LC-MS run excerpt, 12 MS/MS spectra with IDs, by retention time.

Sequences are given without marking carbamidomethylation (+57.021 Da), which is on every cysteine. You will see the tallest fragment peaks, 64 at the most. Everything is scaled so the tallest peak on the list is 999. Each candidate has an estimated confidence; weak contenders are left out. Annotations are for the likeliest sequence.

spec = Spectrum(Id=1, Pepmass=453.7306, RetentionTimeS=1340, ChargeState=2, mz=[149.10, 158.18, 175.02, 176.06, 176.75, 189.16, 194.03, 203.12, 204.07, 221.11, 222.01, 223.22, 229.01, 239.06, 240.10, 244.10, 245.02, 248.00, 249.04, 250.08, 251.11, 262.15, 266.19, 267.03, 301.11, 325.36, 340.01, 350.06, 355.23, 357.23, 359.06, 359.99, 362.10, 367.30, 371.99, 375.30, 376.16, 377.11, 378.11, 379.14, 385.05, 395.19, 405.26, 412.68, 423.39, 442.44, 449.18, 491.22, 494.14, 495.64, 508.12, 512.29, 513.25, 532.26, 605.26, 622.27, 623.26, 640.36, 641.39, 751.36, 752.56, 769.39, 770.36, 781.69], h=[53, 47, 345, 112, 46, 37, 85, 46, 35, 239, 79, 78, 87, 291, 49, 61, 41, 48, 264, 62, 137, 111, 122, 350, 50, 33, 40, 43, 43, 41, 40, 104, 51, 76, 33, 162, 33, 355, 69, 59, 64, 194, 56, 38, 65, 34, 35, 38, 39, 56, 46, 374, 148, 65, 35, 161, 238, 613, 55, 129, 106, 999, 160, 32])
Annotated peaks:
  175.02 y1+
  262.15 y2+
  375.30 y3+
  512.29 y4+
  640.36 y5+
  769.39 y6+
  267.03 b2+
  395.19 b3+
  532.26 b4+
  158.18 y1-NH3+
  244.10 y2-H2O+
  357.23 y3-H2O+
  622.27 y5-H2O+
  623.26 y5-NH3+
  751.36 y6-H2O+
  249.04 b2-H2O+
  377.11 b3-H2O+
  239.06 a2+
  376.16 y3+ M+1
  513.25 y4+ M+1
  641.39 y5+ M+1
  770.36 y6+ M+1
Top candidate: HEQHLSR
Assignment confidence: confident, 99%
Chemical formula: C37H59N15O12
Error: -0.1 ppm
Bond coverage: 6 of 6
Protein: Oleosin (LOC101249653, A0A3Q7GXI4)
Measured neutral mass: 905.447 Da
Residues the ladder does not order: none

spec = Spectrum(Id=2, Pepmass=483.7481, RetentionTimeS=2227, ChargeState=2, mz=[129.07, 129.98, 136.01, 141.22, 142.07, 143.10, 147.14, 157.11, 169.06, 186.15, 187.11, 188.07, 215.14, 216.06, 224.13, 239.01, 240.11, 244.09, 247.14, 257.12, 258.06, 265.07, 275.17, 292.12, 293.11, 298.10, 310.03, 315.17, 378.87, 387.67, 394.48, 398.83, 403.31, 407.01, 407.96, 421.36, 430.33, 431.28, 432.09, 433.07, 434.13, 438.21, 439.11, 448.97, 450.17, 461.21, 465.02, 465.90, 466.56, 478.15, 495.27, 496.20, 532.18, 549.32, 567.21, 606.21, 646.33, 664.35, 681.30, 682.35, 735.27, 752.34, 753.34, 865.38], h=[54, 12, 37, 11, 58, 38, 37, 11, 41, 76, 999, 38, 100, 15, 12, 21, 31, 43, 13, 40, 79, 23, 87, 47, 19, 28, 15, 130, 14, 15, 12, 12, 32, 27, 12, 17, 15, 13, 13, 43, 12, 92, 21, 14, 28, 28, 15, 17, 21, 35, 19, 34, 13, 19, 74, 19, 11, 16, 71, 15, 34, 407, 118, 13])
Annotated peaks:
  147.14 y1+
  275.17 y2+
  438.21 y3+
  567.21 y4+
  681.30 y5+
  752.34 y6+
  215.14 b2+
  129.07 y1-H2O+
  257.12 y2-H2O+
  735.27 y6-NH3+
  187.11 a2+
  136.01 imm(Y)
  439.11 y3+ M+1
  682.35 y5+ M+1
  753.34 y6+ M+1
Top candidate: TIANEYQK
Assignment confidence: confident, 99%
Chemical formula: C42H67N11O15
Error: -0.2 ppm
Bond coverage: 6 of 7
Protein: Annexin (AN34, O81536)
Measured neutral mass: 965.482 Da
Residues the ladder does not order: T1-I2

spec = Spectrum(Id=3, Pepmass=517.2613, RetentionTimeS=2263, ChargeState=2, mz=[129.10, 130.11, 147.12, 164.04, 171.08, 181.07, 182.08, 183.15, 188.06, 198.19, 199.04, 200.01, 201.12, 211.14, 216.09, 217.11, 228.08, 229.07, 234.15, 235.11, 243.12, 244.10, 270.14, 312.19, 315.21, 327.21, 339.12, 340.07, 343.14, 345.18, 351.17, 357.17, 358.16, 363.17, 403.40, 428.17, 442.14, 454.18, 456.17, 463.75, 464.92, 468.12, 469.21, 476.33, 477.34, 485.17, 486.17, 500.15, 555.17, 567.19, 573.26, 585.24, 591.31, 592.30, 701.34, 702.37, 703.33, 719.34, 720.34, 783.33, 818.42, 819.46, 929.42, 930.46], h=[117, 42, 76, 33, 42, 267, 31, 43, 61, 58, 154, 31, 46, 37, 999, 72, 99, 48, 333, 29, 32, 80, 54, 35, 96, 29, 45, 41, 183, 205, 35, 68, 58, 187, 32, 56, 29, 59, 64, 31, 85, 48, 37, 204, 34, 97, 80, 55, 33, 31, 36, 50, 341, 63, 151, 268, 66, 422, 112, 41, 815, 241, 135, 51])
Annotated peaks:
  147.12 y1+
  234.15 y2+
  363.17 y3+
  476.33 y4+
  591.31 y5+
  719.34 y6+
  818.42 y7+
  216.09 b2+
  315.21 b3+
  129.10 y1-H2O+
  345.18 y3-H2O+
  573.26 y5-H2O+
  701.34 y6-H2O+
  702.37 y6-NH3+
  929.42 y8-NH3+
  464.92 y8-H2O++
  198.19 b2-H2O+
  199.04 b2-NH3+
  783.33 b7-NH3+
  188.06 a2+
  477.34 y4+ M+1
  592.30 y5+ M+1
  703.33 y6-NH3+ M+1
  720.34 y6+ M+1
  819.46 y7+ M+1
  930.46 y8-NH3+ M+1
Top candidate: SQVQDIESK
Assignment confidence: confident, 99%
Chemical formula: C42H72N12O18
Error: -0.7 ppm
Bond coverage: 7 of 8
Protein: WIT1/2 N-terminal helical bundle domain-containing protein (LOC101256605, A0A3Q7I6K7)
Measured neutral mass: 1032.508 Da
Residues the ladder does not order: S1-Q2

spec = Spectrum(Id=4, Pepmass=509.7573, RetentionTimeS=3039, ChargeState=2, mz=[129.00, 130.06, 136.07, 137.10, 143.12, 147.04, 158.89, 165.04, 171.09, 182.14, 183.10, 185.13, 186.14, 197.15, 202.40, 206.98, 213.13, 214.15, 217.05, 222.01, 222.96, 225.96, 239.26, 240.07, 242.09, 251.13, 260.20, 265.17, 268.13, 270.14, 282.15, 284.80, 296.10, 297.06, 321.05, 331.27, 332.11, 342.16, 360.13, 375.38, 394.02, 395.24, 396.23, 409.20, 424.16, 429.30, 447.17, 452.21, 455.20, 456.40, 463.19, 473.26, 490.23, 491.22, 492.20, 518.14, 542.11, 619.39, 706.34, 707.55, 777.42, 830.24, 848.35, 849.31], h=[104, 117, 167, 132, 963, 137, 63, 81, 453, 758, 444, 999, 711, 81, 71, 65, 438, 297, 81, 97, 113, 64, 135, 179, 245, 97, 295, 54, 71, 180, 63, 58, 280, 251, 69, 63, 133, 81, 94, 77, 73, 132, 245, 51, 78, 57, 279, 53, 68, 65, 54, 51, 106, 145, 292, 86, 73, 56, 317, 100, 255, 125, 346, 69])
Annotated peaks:
  147.04 y1+
  260.20 y2+
  490.23 y4+
  619.39 y5+
  706.34 y6+
  777.42 y7+
  848.35 y8+
  171.09 b2+
  242.09 b3+
  129.00 y1-H2O+
  130.06 y1-NH3+
  473.26 y4-NH3+
  143.12 a2+
  849.31 y8+ M+1
Top candidate: GLAASEDDLK
Assignment confidence: confident, 99%
Chemical formula: C42H71N11O18
Error: +2.2 ppm
Bond coverage: 7 of 9
Protein: Harpin binding protein 1 (HrBP1, Q5QJB4)
Measured neutral mass: 1017.500 Da
Residues the ladder does not order: G1-L2

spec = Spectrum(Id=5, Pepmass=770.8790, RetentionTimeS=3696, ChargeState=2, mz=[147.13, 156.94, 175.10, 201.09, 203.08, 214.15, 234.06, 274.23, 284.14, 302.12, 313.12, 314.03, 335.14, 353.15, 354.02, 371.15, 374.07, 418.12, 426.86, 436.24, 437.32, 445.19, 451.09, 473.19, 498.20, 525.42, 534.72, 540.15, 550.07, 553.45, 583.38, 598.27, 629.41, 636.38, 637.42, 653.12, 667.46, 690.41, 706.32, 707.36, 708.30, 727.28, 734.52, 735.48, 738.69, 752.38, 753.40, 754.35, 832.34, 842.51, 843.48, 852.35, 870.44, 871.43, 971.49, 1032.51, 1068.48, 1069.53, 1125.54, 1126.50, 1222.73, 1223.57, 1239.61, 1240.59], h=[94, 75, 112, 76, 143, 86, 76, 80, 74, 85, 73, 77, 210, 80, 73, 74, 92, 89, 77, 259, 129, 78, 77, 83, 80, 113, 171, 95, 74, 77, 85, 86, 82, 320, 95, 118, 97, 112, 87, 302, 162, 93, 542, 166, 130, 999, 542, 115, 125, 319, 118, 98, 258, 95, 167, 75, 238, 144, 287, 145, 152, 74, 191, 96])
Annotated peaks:
  147.13 y1+
  234.06 y2+
  335.14 y3+
  436.24 y4+
  636.38 y6+
  707.36 y7+
  870.44 y8+
  971.49 y9+
  1068.48 y10+
  534.72 y10++
  1125.54 y11+
  1239.61 y12+
  727.28 y14++
  203.08 b2+
  302.12 b3+
  473.19 b5+
  418.12 y4-H2O+
  426.86 y8-H2O++
  284.14 b3-H2O+
  175.10 a2+
  274.23 a3+
  445.19 a5+
  637.42 y6+ M+1
  708.30 y7+ M+1
  871.43 y8+ M+1
  1069.53 y10+ M+1
  1126.50 y11+ M+1
  1240.59 y12+ M+1
Top candidate: SDVNGPTYASITTSK
Assignment confidence: confident, 99%
Chemical formula: C65H105N17O26
Error: +1.2 ppm
Bond coverage: 13 of 14
Protein: Peptidyl-prolyl cis-trans isomerase (LOC101257104, A0A3Q7HWU3)
Measured neutral mass: 1539.743 Da
Residues the ladder does not order: S10-I11

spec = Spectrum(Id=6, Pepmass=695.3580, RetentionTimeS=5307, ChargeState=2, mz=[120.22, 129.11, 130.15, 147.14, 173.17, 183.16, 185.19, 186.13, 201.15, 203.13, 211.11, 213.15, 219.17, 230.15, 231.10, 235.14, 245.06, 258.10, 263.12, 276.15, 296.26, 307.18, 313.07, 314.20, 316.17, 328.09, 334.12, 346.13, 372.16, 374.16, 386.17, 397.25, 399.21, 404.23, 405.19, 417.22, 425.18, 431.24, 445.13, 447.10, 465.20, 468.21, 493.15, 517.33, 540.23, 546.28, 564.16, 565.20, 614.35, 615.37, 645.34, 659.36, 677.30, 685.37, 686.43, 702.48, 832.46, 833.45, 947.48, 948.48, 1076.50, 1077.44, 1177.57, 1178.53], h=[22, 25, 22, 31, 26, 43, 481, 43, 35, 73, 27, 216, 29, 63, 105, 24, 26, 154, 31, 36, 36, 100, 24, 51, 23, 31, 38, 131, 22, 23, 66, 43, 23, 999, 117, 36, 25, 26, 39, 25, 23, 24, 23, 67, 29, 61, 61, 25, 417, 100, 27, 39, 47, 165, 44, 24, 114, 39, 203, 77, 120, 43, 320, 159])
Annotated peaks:
  147.14 y1+
  307.18 y2+
  404.23 y3+
  517.33 y4+
  614.35 y5+
  685.37 y6+
  832.46 y7+
  947.48 y8+
  1076.50 y9+
  1177.57 y10+
  213.15 b2+
  314.20 b3+
  129.11 y1-H2O+
  386.17 y3-H2O+
  296.26 b3-H2O+
  425.18 b4-H2O+
  540.23 b5-H2O+
  185.19 a2+
  120.22 imm(F)
  405.19 y3+ M+1
  615.37 y5+ M+1
  833.45 y7+ M+1
  948.48 y8+ M+1
  1077.44 y9+ M+1
  1178.53 y10+ M+1
Top candidate: LVTEDFAPLPCK
Assignment confidence: confident, 99%
Chemical formula: C63H100N14O19S
Error: +0.3 ppm
Bond coverage: 10 of 11
Protein: UTP--glucose-1-phosphate uridylyltransferase (LOC101248935, A0A3Q7IRS4)
Measured neutral mass: 1388.701 Da
Residues the ladder does not order: L1-V2

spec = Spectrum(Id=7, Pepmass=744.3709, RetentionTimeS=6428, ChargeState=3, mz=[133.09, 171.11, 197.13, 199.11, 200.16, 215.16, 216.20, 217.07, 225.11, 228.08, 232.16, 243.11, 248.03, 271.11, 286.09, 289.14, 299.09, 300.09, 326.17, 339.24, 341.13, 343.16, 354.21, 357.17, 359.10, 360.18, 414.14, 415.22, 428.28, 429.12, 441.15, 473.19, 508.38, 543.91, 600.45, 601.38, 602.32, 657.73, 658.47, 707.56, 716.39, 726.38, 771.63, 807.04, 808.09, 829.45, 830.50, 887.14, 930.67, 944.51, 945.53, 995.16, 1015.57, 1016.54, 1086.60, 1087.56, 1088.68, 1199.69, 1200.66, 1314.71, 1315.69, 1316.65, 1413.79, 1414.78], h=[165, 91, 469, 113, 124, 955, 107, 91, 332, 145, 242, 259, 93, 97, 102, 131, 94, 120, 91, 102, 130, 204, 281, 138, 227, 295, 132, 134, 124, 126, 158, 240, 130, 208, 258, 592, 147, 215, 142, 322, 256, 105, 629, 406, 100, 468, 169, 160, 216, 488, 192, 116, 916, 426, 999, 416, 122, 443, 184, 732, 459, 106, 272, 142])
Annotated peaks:
  232.16 y2+
  360.18 y3+
  473.19 y4+
  601.38 y5+
  716.39 y6+
  829.45 y7+
  415.22 y7++
  944.51 y8+
  1015.57 y9+
  1086.60 y10+
  543.91 y10++
  1199.69 y11+
  600.45 y11++
  1314.71 y12+
  1413.79 y13+
  707.56 y13++
  771.63 y15++
  807.04 y16++
  887.14 y17++
  930.67 y18++
  995.16 y19++
  243.11 b2+
  343.16 y3-NH3+
  225.11 b2-H2O+
  354.21 b3-H2O+
  441.15 b4-H2O+
  215.16 a2+
  657.73 y12++ or y19-H2O+++
  602.32 y5+ M+1
  830.50 y7+ M+1
  945.53 y8+ M+1
  1016.54 y9+ M+1
  1087.56 y10+ M+1
  1200.66 y11+ M+1
  1315.69 y12+ M+1
  1414.78 y13+ M+1
Top candidate: ELESCAGAVDLAADLDKLQGR
Assignment confidence: confident, 99%
Chemical formula: C92H155N27O35S
Error: +0.4 ppm
Bond coverage: 17 of 20
Protein: Harpin binding protein 1 (HrBP1, Q5QJB4)
Measured neutral mass: 2230.091 Da
Residues the ladder does not order: E1-L2, G7-A8, G20-R21

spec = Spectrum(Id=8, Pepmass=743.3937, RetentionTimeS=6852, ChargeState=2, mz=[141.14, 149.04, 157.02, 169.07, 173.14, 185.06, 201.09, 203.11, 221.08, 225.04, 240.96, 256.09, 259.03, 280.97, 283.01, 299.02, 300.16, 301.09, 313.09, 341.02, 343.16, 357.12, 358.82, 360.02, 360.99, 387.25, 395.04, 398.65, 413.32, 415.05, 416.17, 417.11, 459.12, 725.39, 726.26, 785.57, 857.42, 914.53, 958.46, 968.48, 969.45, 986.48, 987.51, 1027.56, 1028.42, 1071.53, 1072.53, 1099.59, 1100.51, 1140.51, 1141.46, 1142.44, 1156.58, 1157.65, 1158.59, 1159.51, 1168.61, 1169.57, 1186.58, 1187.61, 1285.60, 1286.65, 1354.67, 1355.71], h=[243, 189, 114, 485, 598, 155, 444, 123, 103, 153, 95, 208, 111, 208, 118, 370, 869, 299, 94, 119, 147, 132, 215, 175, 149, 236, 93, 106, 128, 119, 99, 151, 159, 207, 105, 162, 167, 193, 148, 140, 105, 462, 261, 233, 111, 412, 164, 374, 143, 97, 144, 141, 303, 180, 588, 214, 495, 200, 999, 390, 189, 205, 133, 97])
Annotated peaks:
  203.11 y2+
  300.16 y3+
  387.25 y4+
  785.57 y7+
  914.53 y8+
  1027.56 y9+
  1156.58 y10+
  1285.60 y11+
  201.09 b2+
  459.12 b4+
  857.42 b7+
  986.48 b8+
  1099.59 b9+
  1186.58 b10+
  1354.67 b12+
  968.48 b8-H2O+
  1168.61 b10-H2O+
  173.14 a2+
  958.46 a8+
  987.51 b8+ M+1
  1028.42 y9+ M+1
  1100.51 b9+ M+1
  1157.65 y10+ M+1
  1187.61 b10+ M+1
  1355.71 b12+ M+1
Top candidate: SLEEIERELSPAI
Assignment confidence: confident, 99%
Chemical formula: C64H108N16O24
Error: +0.4 ppm
Bond coverage: 11 of 12
Measured neutral mass: 1484.773 Da
Residues the ladder does not order: S1-L2

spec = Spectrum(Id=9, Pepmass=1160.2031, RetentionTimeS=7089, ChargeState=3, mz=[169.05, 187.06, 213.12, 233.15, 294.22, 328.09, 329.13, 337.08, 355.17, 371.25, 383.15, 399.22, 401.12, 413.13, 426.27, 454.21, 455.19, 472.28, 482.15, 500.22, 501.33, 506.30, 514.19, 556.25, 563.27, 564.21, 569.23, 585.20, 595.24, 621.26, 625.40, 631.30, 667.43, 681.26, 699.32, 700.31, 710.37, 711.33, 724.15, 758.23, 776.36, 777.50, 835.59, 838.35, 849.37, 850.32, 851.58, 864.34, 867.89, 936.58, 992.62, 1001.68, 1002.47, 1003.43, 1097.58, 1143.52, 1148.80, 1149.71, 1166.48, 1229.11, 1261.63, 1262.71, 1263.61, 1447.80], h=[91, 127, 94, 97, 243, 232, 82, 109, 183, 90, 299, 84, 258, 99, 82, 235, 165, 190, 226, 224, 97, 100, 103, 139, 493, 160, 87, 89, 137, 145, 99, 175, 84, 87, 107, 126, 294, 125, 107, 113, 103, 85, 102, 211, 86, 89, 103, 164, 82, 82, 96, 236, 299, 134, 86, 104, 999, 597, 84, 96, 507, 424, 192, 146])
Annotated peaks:
  563.27 y5+
  710.37 y6+
  838.35 y7+
  1261.63 y10+
  631.30 y10++
  1447.80 y12+
  1002.47 y17++
  1148.80 y20++
  187.06 b2+
  401.12 b4+
  500.22 b5+
  776.36 b7+
  169.05 b2-H2O+
  383.15 b4-H2O+
  482.15 b5-H2O+
  595.24 b6-H2O+
  472.28 a5+
  501.33 b5+ M+1
  564.21 y5+ M+1
  711.33 y6+ M+1
  1262.71 y10+ M+1
Top candidate: EGVDVIYSCCPPVPDDIDSVPYYKFPSMTK
Assignment confidence: fairly confident, 90%
Chemical formula: C156H232N34O50S3
Error: +1.6 ppm
Bond coverage: 11 of 29
Measured neutral mass: 3477.587 Da
Residues the ladder does not order: E1-G2, V3-D4, I6-Y7, S8-C10, P11-V13, P14-D18, S19-V20, P21-Y23, P26-K30

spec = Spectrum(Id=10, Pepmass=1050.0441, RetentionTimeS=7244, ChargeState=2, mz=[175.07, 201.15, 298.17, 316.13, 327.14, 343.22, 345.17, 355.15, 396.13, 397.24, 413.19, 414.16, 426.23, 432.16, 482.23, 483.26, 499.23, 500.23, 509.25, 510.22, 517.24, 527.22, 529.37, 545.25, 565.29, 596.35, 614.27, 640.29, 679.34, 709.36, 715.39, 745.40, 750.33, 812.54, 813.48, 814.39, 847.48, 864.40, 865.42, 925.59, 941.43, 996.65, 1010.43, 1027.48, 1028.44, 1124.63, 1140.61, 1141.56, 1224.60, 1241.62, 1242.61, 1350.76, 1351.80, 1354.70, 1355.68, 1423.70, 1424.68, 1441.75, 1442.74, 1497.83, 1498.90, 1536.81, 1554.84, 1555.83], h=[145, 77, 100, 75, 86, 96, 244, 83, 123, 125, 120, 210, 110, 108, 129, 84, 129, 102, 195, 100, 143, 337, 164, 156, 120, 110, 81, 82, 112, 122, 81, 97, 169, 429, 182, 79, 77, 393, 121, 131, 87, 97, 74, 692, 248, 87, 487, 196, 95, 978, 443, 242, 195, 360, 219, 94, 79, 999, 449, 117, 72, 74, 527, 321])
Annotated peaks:
  175.07 y1+
  565.29 y5+
  679.34 y6+
  750.33 y7+
  864.40 y8+
  1027.48 y9+
  1140.61 y10+
  1241.62 y11+
  1354.70 y12+
  1441.75 y13+
  1554.84 y14+
  432.16 b5+
  545.25 b6+
  745.40 b8+
  847.48 y8-NH3+
  1010.43 y9-NH3+
  1224.60 y11-NH3+
  1423.70 y13-H2O+
  1536.81 y14-H2O+
  327.14 b4-H2O+
  414.16 b5-H2O+
  527.22 b6-H2O+
  640.29 b7-H2O+
  941.43 b10-H2O+
  517.24 a6+
  345.17 b4+ or y3+
  865.42 y8+ M+1
  1028.44 y9+ M+1
  1141.56 y10+ M+1
  1242.61 y11+ M+1
  1355.68 y12+ M+1
  1442.74 y13+ M+1
  1555.83 y14+ M+1
Top candidate: AGTDSIISLTLYNANGYGIR
Assignment confidence: confident, 99%
Chemical formula: C92H147N25O31
Error: +2.0 ppm
Bond coverage: 12 of 19
Protein: PLAT domain-containing protein (LOC101262509, A0A3Q7G5R7)
Measured neutral mass: 2098.074 Da
Residues the ladder does not order: A1-S5, G16-I19

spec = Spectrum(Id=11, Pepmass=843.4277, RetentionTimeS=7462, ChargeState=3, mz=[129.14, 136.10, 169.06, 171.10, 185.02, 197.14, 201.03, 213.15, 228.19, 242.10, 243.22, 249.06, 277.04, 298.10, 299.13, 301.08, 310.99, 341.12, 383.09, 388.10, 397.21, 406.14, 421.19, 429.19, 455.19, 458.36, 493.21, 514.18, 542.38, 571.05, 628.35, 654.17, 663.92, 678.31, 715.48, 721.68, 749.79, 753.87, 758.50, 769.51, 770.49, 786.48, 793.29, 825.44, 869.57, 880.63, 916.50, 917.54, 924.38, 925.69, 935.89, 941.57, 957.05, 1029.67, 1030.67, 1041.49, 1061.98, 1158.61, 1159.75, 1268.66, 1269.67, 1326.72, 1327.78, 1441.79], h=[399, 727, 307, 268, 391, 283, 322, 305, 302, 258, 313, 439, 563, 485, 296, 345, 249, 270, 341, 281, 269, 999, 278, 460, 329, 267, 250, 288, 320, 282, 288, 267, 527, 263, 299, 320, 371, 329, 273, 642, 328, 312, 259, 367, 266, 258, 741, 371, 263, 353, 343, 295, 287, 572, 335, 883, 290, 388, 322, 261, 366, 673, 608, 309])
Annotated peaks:
  301.08 y3+
  429.19 y4+
  542.38 y5+
  769.51 y8+
  916.50 y9+
  1029.67 y10+
  1158.61 y11+
  1326.72 y13+
  663.92 y13++
  1441.79 y14+
  721.68 y14++
  1061.98 y19++
  277.04 b2+
  406.14 b3+
  924.38 b7+
  880.63 b14++
  129.14 y1-H2O+
  388.10 b3-H2O+
  1041.49 b18-H2O++
  249.06 a2+
  136.10 imm(Y)
  770.49 y8+ M+1
  917.54 y9+ M+1
  1030.67 y10+ M+1
  1159.75 y11+ M+1
  1327.78 y13+ M+1
Top candidate: M[+15.9949]EELELYYDPAELFGGLLKGPK
Assignment confidence: confident, 99%
Chemical formula: C117H178N24O36S
Error: +2.2 ppm
Bond coverage: 12 of 21
Protein: Pathogen-related protein-like (A0A3Q7EWZ3)
Measured neutral mass: 2527.261 Da
Residues the ladder does not order: M1-E2, L4-Y7, P10-A11, G15-L17, G20-K22

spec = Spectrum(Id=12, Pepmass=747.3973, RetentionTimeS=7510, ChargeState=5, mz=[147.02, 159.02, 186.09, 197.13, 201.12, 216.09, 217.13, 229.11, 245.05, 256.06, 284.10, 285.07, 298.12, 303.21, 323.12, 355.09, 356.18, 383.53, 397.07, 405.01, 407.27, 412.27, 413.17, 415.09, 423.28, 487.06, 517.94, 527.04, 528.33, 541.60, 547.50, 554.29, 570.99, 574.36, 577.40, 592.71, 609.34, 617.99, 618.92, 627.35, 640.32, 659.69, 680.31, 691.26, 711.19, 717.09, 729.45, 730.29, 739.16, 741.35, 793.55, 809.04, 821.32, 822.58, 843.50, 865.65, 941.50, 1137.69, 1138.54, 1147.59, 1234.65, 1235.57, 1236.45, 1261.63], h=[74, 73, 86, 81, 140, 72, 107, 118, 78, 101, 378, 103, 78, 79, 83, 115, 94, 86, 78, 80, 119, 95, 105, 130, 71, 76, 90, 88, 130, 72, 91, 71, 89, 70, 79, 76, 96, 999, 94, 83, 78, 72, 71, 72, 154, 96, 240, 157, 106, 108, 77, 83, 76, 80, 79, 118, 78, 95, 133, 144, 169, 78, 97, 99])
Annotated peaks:
  147.02 y1+
  284.10 y2+
  355.09 y3+
  640.32 y6+
  741.35 y7+
  941.50 y9+
  1137.69 y11+
  1234.65 y12+
  617.99 y12++
  691.26 y13++
  229.11 b2+
  528.33 b5+
  1147.59 b10+
  574.36 b10++
  680.31 b12++
  423.28 b4-H2O+
  201.12 a2+
  413.17 a4+
  159.02 imm(W)
  1235.57 y12+ M+1
Top candidate: IDVLSKDFDNIVELELGAPWPFPPVEATATLAHK
Assignment confidence: fairly confident, 90%
Chemical formula: C174H266N40O51
Error: +1.4 ppm
Bond coverage: 13 of 33
Protein: Harpin binding protein 1 (HrBP1, Q5QJB4)
Measured neutral mass: 3731.950 Da
Residues the ladder does not order: I1-D2, V3-S5, K6-N10, I11-V12, E13-P21, P24-V25, E26-A27, A29-L31

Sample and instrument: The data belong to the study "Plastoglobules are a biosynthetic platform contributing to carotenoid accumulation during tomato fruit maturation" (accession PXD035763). Sample origin: Solanum lycopersicum. Recorded for this sample: strain: Micro-Tom; material: fruit plastoglobules. Proteolysis was carried out with trypsin. The instrument was Orbitrap Exploris 480. Fragment masses are of low resolution, good to about 0.5 m/z.